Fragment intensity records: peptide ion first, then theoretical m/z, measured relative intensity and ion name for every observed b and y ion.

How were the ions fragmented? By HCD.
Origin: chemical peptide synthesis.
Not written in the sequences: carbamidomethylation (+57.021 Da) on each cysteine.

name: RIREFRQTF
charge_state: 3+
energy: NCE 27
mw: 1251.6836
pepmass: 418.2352
peaks:
- {mz: 827.4046, intensity: 10, ion: "y6"}
- {mz: 698.3621, intensity: 23, ion: "y5"}
- {mz: 548.7985, intensity: 23, ion: "y8 2+"}
- {mz: 429.7565, intensity: 21, ion: "b6 2+"}
- {mz: 278.1717, intensity: 24, ion: "b4 2+"}
- {mz: 270.1924, intensity: 8, ion: "b2"}
- {mz: 267.1339, intensity: 14, ion: "y2"}
- {mz: 213.6504, intensity: 28, ion: "b3 2+"}
- {mz: 166.0863, intensity: 100, ion: "y1"}

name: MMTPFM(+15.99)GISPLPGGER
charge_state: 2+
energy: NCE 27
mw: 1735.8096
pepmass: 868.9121
peaks:
- {mz: 1474.7358, intensity: 4, ion: "y14"}
- {mz: 1373.6882, intensity: 21, ion: "y13"}
- {mz: 1276.6354, intensity: 4, ion: "y12"}
- {mz: 1222.5669, intensity: 4, ion: "b11"}
- {mz: 1129.5670, intensity: 11, ion: "y11"}
- {mz: 1012.4301, intensity: 3, ion: "b9"}
- {mz: 982.5316, intensity: 24, ion: "y10"}
- {mz: 925.5101, intensity: 4, ion: "y9"}
- {mz: 925.3980, intensity: 2, ion: "b8"}
- {mz: 812.4261, intensity: 47, ion: "y8"}
- {mz: 803.3918, intensity: 2, ion: "y15 2+"}
- {mz: 755.2925, intensity: 2, ion: "b6"}
- {mz: 737.8716, intensity: 46, ion: "y14 2+"}
- {mz: 725.3940, intensity: 28, ion: "y7"}
- {mz: 687.3477, intensity: 100, ion: "y13 2+"}
- {mz: 638.8214, intensity: 4, ion: "y12 2+"}
- {mz: 628.3413, intensity: 1, ion: "y6"}
- {mz: 608.2571, intensity: 1, ion: "b5"}
- {mz: 565.2872, intensity: 3, ion: "y11 2+"}
- {mz: 515.2573, intensity: 38, ion: "y5"}
- {mz: 418.2045, intensity: 2, ion: "y4"}
- {mz: 364.1359, intensity: 9, ion: "b3"}
- {mz: 361.1830, intensity: 1, ion: "y3"}
- {mz: 263.0883, intensity: 12, ion: "b2"}
- {mz: 175.1190, intensity: 4, ion: "y1"}

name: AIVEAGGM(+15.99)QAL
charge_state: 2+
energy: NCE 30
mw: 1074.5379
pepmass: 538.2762
peaks:
- {mz: 944.4506, intensity: 8, ion: "b10"}
- {mz: 891.4241, intensity: 7, ion: "y9"}
- {mz: 873.4135, intensity: 24, ion: "b9"}
- {mz: 792.3557, intensity: 7, ion: "y8"}
- {mz: 745.3549, intensity: 28, ion: "b8"}
- {mz: 663.3130, intensity: 12, ion: "y7"}
- {mz: 598.3195, intensity: 21, ion: "b7"}
- {mz: 484.2766, intensity: 9, ion: "b5"}
- {mz: 413.2395, intensity: 21, ion: "b4"}
- {mz: 331.1976, intensity: 8, ion: "y3"}
- {mz: 284.1969, intensity: 32, ion: "b3"}
- {mz: 203.1390, intensity: 29, ion: "y2"}
- {mz: 185.1284, intensity: 100, ion: "b2"}
- {mz: 132.1019, intensity: 56, ion: "y1"}

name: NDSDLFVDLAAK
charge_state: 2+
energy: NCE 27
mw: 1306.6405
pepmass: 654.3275
peaks:
- {mz: 1078.5779, intensity: 62, ion: "y10"}
- {mz: 991.5459, intensity: 34, ion: "y9"}
- {mz: 876.5189, intensity: 31, ion: "y8"}
- {mz: 763.4349, intensity: 100, ion: "y7"}
- {mz: 616.3665, intensity: 54, ion: "y6"}
- {mz: 545.2202, intensity: 12, ion: "b5"}
- {mz: 517.2980, intensity: 32, ion: "y5"}
- {mz: 432.1361, intensity: 37, ion: "b4"}
- {mz: 402.2711, intensity: 11, ion: "y4"}
- {mz: 289.1870, intensity: 17, ion: "y3"}
- {mz: 230.0771, intensity: 63, ion: "b2"}
- {mz: 218.1499, intensity: 9, ion: "y2"}
- {mz: 147.1128, intensity: 25, ion: "y1"}

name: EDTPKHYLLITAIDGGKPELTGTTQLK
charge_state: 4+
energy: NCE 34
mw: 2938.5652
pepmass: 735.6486
peaks:
- {mz: 1444.7642, intensity: 6, ion: "y14"}
- {mz: 1329.7373, intensity: 7, ion: "y13"}
- {mz: 1215.6943, intensity: 4, ion: "y11"}
- {mz: 1210.6466, intensity: 7, ion: "b10"}
- {mz: 1097.5626, intensity: 17, ion: "b9"}
- {mz: 1087.5994, intensity: 100, ion: "y10"}
- {mz: 990.5466, intensity: 7, ion: "y9"}
- {mz: 984.4785, intensity: 17, ion: "b8"}
- {mz: 978.5543, intensity: 8, ion: "y19 2+"}
- {mz: 922.0122, intensity: 14, ion: "y18 2+"}
- {mz: 871.3945, intensity: 15, ion: "b7"}
- {mz: 865.4702, intensity: 59, ion: "y17 2+"}
- {mz: 861.5040, intensity: 14, ion: "y8"}
- {mz: 814.9464, intensity: 36, ion: "y16 2+"}
- {mz: 805.9249, intensity: 5, ion: "b14 2+"}
- {mz: 779.4278, intensity: 36, ion: "y15 2+"}
- {mz: 748.4199, intensity: 24, ion: "y7"}
- {mz: 748.4114, intensity: 24, ion: "b13 2+"}
- {mz: 731.3914, intensity: 5, ion: "b20 3+"}
- {mz: 722.8857, intensity: 48, ion: "y14 2+"}
- {mz: 708.3311, intensity: 10, ion: "b6"}
- {mz: 691.8694, intensity: 7, ion: "b12 2+"}
- {mz: 665.3723, intensity: 32, ion: "y13 2+"}
- {mz: 656.3508, intensity: 9, ion: "b11 2+"}
- {mz: 647.3723, intensity: 27, ion: "y6"}
- {mz: 618.3316, intensity: 3, ion: "b17 3+"}
- {mz: 608.3508, intensity: 4, ion: "y11 2+"}
- {mz: 605.8270, intensity: 12, ion: "b10 2+"}
- {mz: 590.3508, intensity: 5, ion: "y5"}
- {mz: 549.2849, intensity: 28, ion: "b9 2+"}
- {mz: 544.3033, intensity: 13, ion: "y10 2+"}
- {mz: 492.7429, intensity: 25, ion: "b8 2+"}
- {mz: 489.3031, intensity: 7, ion: "y4"}
- {mz: 436.2009, intensity: 20, ion: "b7 2+"}
- {mz: 388.2554, intensity: 5, ion: "y3"}
- {mz: 346.1245, intensity: 8, ion: "b3"}
- {mz: 286.1397, intensity: 4, ion: "b5 2+"}
- {mz: 260.1969, intensity: 19, ion: "y2"}
- {mz: 245.0768, intensity: 21, ion: "b2"}
- {mz: 147.1128, intensity: 24, ion: "y1"}

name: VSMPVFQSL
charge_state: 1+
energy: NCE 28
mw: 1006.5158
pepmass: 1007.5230
peaks:
- {mz: 876.4284, intensity: 5, ion: "b8"}
- {mz: 821.4226, intensity: 20, ion: "y7"}
- {mz: 789.3964, intensity: 10, ion: "b7"}
- {mz: 690.3821, intensity: 100, ion: "y6"}
- {mz: 661.3378, intensity: 9, ion: "b6"}
- {mz: 514.2694, intensity: 11, ion: "b5"}
- {mz: 494.2609, intensity: 18, ion: "y4"}
- {mz: 415.2010, intensity: 14, ion: "b4"}
- {mz: 347.1925, intensity: 9, ion: "y3"}
- {mz: 318.1482, intensity: 3, ion: "b3"}
- {mz: 219.1339, intensity: 1, ion: "y2"}
- {mz: 187.1077, intensity: 1, ion: "b2"}
- {mz: 132.1019, intensity: 2, ion: "y1"}

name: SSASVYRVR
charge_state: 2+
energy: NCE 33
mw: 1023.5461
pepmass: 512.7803
peaks:
- {mz: 850.4418, intensity: 35, ion: "b8"}
- {mz: 779.4523, intensity: 34, ion: "y6"}
- {mz: 751.3734, intensity: 31, ion: "b7"}
- {mz: 692.4202, intensity: 17, ion: "y5"}
- {mz: 593.3518, intensity: 29, ion: "y4"}
- {mz: 469.2643, intensity: 46, ion: "y8 2+"}
- {mz: 430.2885, intensity: 5, ion: "y3"}
- {mz: 425.7483, intensity: 45, ion: "y7 2+"}
- {mz: 390.2298, intensity: 23, ion: "y6 2+"}
- {mz: 346.7137, intensity: 8, ion: "y5 2+"}
- {mz: 333.1405, intensity: 20, ion: "b4"}
- {mz: 297.1795, intensity: 5, ion: "y4 2+"}
- {mz: 274.1874, intensity: 16, ion: "y2"}
- {mz: 246.1084, intensity: 15, ion: "b3"}
- {mz: 175.1190, intensity: 100, ion: "y1"}
- {mz: 175.0713, intensity: 47, ion: "b2"}